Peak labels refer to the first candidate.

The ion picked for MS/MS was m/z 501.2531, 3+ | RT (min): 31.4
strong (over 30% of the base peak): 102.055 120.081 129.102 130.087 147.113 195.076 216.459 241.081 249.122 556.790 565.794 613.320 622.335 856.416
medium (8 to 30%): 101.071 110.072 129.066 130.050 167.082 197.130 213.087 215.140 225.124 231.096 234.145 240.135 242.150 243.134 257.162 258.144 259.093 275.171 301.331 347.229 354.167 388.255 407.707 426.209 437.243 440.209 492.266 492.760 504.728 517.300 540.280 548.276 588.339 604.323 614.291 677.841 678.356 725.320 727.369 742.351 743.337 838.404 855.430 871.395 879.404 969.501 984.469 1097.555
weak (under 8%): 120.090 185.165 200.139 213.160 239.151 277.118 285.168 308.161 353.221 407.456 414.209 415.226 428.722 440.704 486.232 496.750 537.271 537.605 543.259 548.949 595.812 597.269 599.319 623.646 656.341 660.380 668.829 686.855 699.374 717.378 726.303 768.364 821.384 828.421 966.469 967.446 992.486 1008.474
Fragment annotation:
147.113 → y1 +K
275.171 → y2 +Q
388.255 → y3 +L
517.300 → y4 +E
588.339 → y5 +A
717.378 → y6 +E
437.243 → y7 2+ +R
565.794 → y9 2+ +EQ
622.335 → y10 2+ +L
415.226 → y10 3+
686.855 → y11 2+ +E
259.093 → b2 +EE
614.291 → b10 2+
129.102 → y1-H2O
130.087 → y1-NH3
257.162 → y2-H2O
258.144 → y2-NH3
699.374 → y6-H2O
492.266 → y8-H2O 2+
492.760 → y8-NH3 2+
556.790 → y9-H2O 2+
241.081 → b2-H2O
354.167 → b3-H2O
967.446 → b8-H2O
102.055 → a1
231.096 → a2
215.140 → EL-CO internal
225.124 → EL-H2O internal
242.150 → LQ internal
243.134 → EL internal
285.168 → QR internal
414.209 → EQR internal
486.232 → REAE internal
101.071 → Q immonium
Ranked matches:
1. EELEQREAELQK: very high
Calculated mass: 1500.7420 Da | Explained intensity: 47% | Bonds covered: 10 of 11 | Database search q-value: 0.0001 | From protein: Eukaryotic translation initiation factor 3 subunit A (Eif3a, P23116) | Position in protein: 592-603 | Organism: Mus musculus

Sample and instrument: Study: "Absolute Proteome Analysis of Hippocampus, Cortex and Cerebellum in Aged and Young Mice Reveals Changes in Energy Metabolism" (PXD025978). Sample organism: Mus musculus. Experimental condition: strain: C57BL/10J; extract: SDS lysate, MED FASP LysC and trypsin digest. The proteins underwent trypsin digestion. Instrument used: Q Exactive HF. Fragmentation used: HCD.